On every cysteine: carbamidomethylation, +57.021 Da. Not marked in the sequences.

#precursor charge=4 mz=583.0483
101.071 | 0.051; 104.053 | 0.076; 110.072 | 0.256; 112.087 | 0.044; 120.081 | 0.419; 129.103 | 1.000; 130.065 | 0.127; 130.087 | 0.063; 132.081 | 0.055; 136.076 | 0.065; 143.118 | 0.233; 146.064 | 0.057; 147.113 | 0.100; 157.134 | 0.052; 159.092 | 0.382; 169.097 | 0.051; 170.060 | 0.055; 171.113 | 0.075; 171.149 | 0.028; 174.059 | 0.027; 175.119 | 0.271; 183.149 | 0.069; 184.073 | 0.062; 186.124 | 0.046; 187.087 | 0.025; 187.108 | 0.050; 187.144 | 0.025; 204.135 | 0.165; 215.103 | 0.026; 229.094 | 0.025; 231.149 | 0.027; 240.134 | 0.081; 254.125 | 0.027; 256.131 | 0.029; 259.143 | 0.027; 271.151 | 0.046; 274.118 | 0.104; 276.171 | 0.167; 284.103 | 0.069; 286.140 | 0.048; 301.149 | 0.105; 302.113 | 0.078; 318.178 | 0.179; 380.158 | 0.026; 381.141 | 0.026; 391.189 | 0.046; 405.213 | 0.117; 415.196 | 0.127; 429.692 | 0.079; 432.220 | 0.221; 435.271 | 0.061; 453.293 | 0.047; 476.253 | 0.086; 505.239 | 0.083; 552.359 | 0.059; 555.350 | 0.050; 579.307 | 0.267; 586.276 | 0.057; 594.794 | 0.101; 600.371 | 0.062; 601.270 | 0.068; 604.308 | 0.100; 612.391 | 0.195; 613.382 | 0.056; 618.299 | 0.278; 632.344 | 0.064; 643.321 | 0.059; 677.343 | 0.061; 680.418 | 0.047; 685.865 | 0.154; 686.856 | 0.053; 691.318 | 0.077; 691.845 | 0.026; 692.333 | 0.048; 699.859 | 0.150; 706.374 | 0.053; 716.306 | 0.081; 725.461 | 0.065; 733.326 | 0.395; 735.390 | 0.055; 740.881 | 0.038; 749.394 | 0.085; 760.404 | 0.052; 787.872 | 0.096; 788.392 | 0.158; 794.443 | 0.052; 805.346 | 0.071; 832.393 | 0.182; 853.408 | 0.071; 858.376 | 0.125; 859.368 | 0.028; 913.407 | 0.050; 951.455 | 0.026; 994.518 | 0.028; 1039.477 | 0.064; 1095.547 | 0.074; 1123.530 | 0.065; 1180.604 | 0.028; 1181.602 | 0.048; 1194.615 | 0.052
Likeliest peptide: FKENGDNLNRPIVVDWNNGK
ID confidence: almost certain
Formula: C102H157N31O32
Monoisotopic mass: 2328.1611 Da
Mass error: +1.3 ppm
Intensity explained: 49%
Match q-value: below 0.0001
Source protein: DUF1687-domain-containing protein (NCU02595, Q7SG25)
Position in protein: 95-114
Residues the ladder does not order: F1-K2, G5-N7, N9-R10
Matched peaks: imm(R-NH3) (112.087), imm(F) (120.081), y1-H2O+ (129.103), y1-NH3+ (130.087), y1+ (147.113), imm(W) (159.092), y2-H2O+ (186.124), y2-NH3+ (187.108), y2+ (204.135), b2-NH3+ (259.143), b2+ (276.171), y3-NH3+ (301.149), y3+ (318.178), b3+ (405.213), y4-NH3+ (415.196), y4+ (432.220), b10-NH3++ (586.276), b10++ (594.794), y5-NH3+ (601.270), y16+++ (604.308), y5+ (618.299), b11++ (643.321), b12++ (699.859), y12++ (706.374), y6-NH3+ (716.306), y6+ (733.326), b13-NH3++ (740.881), b13++ (749.394), b7+ (805.346), y7+ (832.393)

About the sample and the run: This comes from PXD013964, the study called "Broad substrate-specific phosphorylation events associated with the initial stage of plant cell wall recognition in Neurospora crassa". Organism(s): Neurospora crassa. Sample conditions: strain: FGSC 2489; genotype: wild type; medium: Vogel's salts, pre-grown on 2% sucrose; treatment: D-galacturonic acid + L-rhamnose; dose: 1 mM each; time: 2 minute. The peptides come from proteins digested with trypsin. Instrument | Q Exactive.